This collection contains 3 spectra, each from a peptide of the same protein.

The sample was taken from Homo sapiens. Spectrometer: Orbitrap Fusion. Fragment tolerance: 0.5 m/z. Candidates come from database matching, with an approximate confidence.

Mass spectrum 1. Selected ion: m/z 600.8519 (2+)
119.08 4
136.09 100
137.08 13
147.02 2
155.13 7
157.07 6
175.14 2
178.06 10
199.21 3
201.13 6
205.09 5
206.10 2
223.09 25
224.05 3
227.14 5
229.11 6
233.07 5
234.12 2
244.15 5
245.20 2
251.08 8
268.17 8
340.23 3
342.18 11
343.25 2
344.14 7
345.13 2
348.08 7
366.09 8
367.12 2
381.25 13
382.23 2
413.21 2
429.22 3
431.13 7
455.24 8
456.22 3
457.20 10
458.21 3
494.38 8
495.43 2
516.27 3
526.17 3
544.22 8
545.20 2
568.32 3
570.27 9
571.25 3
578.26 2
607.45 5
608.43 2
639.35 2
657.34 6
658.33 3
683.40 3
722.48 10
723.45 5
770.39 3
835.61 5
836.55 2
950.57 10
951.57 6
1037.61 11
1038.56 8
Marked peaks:
* 223.09 = a2
* 381.25 = y3
* 1037.61 = y9
* 950.57 = y8
* 722.48 = y6
* 1038.56 = y9+i
* 366.09 = b3
* 494.38 = y4
* 251.08 = b2
* 268.17 = y2
* 155.13 = y1
* 348.08 = b3-H2O
* 951.57 = y8+i
* 607.45 = y5
* 835.61 = y7
* 233.07 = b2-H2O
* 723.45 = y6+i
* 836.55 = y7+i
* 608.43 = y5+i
* 495.43 = y4+i
* 367.12 = b3+i
* 382.23 = y3+i
Top candidate: YSDIDIILLK(+8), 99%

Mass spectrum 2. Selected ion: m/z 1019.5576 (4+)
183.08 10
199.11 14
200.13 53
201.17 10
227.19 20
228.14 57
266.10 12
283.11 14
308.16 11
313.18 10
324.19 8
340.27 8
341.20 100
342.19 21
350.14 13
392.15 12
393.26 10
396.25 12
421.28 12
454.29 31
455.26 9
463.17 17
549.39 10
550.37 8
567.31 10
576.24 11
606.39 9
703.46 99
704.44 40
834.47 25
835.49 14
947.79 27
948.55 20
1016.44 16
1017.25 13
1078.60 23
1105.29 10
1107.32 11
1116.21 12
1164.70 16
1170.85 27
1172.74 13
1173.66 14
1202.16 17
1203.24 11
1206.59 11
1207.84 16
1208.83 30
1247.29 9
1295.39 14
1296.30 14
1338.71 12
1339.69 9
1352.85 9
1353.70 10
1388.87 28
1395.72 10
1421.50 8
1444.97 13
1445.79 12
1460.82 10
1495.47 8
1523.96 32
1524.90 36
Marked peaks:
* 341.20 = b3
* 703.46 = y6
* 228.14 = b2
* 200.13 = a2
* 704.44 = y6+i
* 1523.96 = y27^2
* 454.29 = b4
* 834.47 = y7
* 1078.60 = y9
* 1202.16 = y20^2
* 1016.44 = y27^3
* 835.49 = y7+i
* 1173.66 = y19^2
* 1295.39 = y22^2
* 283.11 = y2
* 1444.97 = y25^2
* 266.10 = y2-NH3
* 1116.21 = b21^2 or y30^3
* 396.25 = y3
* 1107.32 = b21-H2O^2
* 1206.59 = y10
* 549.39 = b5-H2O
* 1353.70 = b13-H2O
* 313.18 = a3
* 1105.29 = y18^2
* 567.31 = b5
* 1352.85 = y23^2
* 455.26 = b4+i
* 606.39 = y5
* 1495.47 = y26^2
* 324.19 = b3-NH3
Top candidate: NLLILYDAIGTLADSVGHHLNK(+8)PEYIQMLMPPLIQK(+8), 99%

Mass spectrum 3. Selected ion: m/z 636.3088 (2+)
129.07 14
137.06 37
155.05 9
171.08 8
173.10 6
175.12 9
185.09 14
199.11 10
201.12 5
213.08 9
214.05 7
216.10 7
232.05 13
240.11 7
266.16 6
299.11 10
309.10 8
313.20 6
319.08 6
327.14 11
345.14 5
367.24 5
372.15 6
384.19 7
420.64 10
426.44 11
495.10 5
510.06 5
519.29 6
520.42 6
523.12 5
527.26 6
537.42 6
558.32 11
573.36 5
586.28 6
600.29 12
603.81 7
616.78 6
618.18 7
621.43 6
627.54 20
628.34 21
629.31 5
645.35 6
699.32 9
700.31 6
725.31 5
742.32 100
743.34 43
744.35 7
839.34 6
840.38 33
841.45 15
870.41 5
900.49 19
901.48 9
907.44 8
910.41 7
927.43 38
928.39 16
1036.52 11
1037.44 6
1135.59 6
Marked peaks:
* 743.34 = y6
* 927.43 = y8
* 840.38 = y7
* 628.34 = y5
* 627.54 = precursor-H2O^2
* 928.39 = y8+i
* 841.45 = y7+i
* 185.09 = y1
* 327.14 = b3-H2O
* 426.44 = y3
* 199.11 = b2-H2O
* 420.64 = y7^2
* 910.41 = y8-NH3
* 744.35 = y6+i
* 527.26 = y4
* 372.15 = y6^2
* 313.20 = y2
* 629.31 = y5+i
* 345.14 = b3
* 725.31 = y6-H2O
Top candidate: ESQSPDTTIQR(+10), 99%

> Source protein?
Transportin-1 (TNPO1, Q92973).

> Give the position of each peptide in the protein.
ESQSPDTTIQR (29-39), YSDIDIILLK (318-327), NLLILYDAIGTLADSVGHHLNKPEYIQMLMPPLIQK (545-580).

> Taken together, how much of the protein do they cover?
57 of 898 residues (6%).